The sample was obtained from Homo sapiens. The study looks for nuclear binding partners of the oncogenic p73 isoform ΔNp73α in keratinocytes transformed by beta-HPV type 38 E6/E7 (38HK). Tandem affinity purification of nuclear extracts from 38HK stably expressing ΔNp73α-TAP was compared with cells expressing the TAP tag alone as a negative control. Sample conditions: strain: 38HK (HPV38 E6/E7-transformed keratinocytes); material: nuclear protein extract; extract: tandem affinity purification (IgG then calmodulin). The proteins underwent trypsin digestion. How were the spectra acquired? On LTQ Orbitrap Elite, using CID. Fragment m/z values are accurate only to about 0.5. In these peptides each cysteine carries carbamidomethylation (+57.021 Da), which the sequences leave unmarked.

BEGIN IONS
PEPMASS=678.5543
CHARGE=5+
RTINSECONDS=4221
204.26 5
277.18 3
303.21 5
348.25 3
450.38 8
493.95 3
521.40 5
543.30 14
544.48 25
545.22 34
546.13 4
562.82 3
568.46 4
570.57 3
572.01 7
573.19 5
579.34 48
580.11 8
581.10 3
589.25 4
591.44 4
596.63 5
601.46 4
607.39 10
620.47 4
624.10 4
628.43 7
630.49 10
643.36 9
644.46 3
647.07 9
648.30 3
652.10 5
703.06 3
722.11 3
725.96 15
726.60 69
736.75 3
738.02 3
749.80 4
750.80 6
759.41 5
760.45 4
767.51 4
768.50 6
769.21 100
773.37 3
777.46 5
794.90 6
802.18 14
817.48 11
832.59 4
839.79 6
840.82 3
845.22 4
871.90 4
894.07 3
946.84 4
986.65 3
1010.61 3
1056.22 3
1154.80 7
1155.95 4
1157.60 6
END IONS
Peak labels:
y22^3: 725.96
y24^3 +GA: 769.21
y25^3 +V: 802.18
b5: 589.25
b7 +AV: 759.41
b9 +IN: 986.65
b10^2 +V: 543.30
b12^2 +GA: 607.39
b6-NH3: 643.36
b6-NH3 iso1: 644.46
Peptide call: TNCNVAVINVGAPAAGMNAAVRSAVRVGIADGHR, probable, 90%
Error: -0.4 ppm; Bond coverage: 5 of 33; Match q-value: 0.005; Residues the ladder does not order: T1-V5, A6-V7, I8-N9, G11-A12, P13-R34